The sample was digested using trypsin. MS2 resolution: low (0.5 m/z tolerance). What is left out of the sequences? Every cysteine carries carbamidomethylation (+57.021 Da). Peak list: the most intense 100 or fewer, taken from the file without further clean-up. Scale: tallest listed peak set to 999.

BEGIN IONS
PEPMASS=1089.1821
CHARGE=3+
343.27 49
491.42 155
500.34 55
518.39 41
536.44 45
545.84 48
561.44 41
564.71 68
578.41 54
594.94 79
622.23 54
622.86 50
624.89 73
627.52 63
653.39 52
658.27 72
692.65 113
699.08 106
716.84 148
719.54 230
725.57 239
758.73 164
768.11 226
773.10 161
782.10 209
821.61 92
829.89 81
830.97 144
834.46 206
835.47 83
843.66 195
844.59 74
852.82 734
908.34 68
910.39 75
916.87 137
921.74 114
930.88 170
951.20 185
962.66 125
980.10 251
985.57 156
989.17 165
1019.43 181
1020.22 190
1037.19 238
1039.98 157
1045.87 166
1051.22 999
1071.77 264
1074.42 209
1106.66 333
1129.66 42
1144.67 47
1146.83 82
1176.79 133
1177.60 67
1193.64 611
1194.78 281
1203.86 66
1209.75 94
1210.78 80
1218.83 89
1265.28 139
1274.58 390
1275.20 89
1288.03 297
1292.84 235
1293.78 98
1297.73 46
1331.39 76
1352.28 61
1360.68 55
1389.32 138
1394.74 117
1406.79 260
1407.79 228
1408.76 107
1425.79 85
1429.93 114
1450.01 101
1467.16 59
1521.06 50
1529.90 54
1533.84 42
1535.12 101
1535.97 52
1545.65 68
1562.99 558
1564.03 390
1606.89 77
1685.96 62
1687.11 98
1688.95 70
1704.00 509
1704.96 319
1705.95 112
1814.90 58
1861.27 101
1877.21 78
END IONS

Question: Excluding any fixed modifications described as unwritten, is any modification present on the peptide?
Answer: No, none.

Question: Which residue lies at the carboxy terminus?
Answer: That is arginine (R).

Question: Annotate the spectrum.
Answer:
- 491.42: y4+
- 719.54: y6+ +NN
- 834.46: y7+ +D
- 962.66: y8+ +Q
- 1106.66: y10+ +GS
- 1193.64: y11+ +S
- 1292.84: y12+ +V
- 1406.79: y13+ +N
- 1606.89: y15+ +SI
- 1704.00: y16+ +P
- 852.82: y16++
- 1074.42: y21++
- 1209.75: y24++ +PSS
- 1288.03: y25++ +R
- 989.17: y28+++ +DFK
- 1051.22: y30+++ +GE
- 1218.83: b11+
- 725.57: b14++ +SGS
- 1562.99: b15+ +I
- 782.10: b15++
- 930.88: b18++ +PSI
- 1037.19: b20++ +NV
- 1274.58: b25++
- 1331.39: b26++ +N
- 1685.96: y16-H2O+
- 843.66: y16-H2O++
- 773.10: b15-H2O++
- 821.61: b16-H2O++
- 921.74: b18-H2O++
- 1071.77: b21-H2O++
- 1265.28: b25-H2O++
- 1429.93: b28-H2O++
- 536.44: a5+
- 835.47: y7+ iso1
- 1194.78: y11+ iso1
- 1293.78: y12+ iso1
- 1407.79: y13+ iso1
- 1564.03: b15+ iso1
- 1704.96: y16+ iso1

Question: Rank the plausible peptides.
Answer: DGEDFKRPSSVSGSIPSINVSGSQDNNTTNR
Match probability: 99%

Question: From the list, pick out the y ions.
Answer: y4, y6, y7, y8, y10, y11, y12, y13, y15, y16, y21, y24, y25, y28 and y30.

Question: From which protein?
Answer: Penicillin binding protein 2 (pbpB, A0A0H3KCS5), residues 659 to 689.

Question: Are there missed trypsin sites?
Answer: 1; cleavage was missed after K6.